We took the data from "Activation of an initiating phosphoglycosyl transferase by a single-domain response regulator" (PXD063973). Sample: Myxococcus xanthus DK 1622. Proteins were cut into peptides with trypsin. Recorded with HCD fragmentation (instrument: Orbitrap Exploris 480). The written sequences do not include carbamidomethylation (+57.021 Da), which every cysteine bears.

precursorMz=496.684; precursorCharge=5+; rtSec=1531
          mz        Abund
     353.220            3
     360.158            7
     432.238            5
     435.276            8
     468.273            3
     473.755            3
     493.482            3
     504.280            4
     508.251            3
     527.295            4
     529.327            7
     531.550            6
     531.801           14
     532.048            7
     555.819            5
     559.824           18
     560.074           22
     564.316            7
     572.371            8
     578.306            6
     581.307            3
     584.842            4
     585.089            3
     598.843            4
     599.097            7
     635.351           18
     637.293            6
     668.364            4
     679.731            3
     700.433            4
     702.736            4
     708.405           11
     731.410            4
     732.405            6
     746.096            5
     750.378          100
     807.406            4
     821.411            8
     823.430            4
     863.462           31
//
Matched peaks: y5 (572.371); y6 (700.433); y9++ (529.327); y9+++ (353.220); y18+++ (708.405); b20+++ (746.096); b8-NH3 (807.406)
Top hit: SGVLSDKHLEEVKPFLQSIKPK (confidence 60%) or none of these (confidence 40%)
Observed mass: 2478.384 Da